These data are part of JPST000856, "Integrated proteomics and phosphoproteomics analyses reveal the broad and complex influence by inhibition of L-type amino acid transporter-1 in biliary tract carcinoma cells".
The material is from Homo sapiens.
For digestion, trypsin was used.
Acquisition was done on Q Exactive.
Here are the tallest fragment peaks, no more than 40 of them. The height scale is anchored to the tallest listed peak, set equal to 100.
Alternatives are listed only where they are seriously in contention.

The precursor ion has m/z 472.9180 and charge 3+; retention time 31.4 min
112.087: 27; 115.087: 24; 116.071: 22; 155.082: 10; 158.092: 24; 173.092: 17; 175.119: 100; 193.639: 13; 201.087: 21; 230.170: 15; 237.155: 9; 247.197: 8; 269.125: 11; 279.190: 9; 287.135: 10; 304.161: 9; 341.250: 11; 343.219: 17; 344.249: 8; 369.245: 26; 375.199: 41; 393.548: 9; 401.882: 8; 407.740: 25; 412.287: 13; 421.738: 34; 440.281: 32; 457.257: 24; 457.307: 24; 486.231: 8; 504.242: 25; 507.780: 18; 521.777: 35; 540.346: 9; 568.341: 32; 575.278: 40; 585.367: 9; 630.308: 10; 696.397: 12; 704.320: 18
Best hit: (tmt)-RAQQQ(deam)AEAER
Probability correct: 98%
Competing matches: none in contention
Chemical formula: C54[13C]4H98N19[15N]O21; Calculated mass: 1415.7320 Da; Precursor mass error: +0.1 ppm; Cleavages seen: 9 of 9; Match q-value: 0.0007; Protein match: Plectin (PLEC, Q15149); Organism: Homo sapiens; Measured neutral mass: 1415.732 Da; Residues whose order the peaks leave open: none
Peak labels:
* 112.09 = immonium R-NH3
* 158.09 = y1-NH3
* 173.09 = int. Q(deam)A-CO
* 175.12 = y1
* 193.64 = b1++
* 201.09 = int. Q(deam)A
* 230.17 = tag ion
* 287.14 = y2-NH3
* 304.16 = y2
* 375.20 = y3
* 421.74 = b5++
* 440.28 = b2-NH3
* 457.26 = b6++
* 457.31 = b2
* 486.23 = y4-H2O
* 504.24 = y4
* 521.78 = b7++
* 568.34 = b3-NH3
* 575.28 = y5
* 585.37 = b3
* 696.40 = b4-NH3
* 704.32 = y6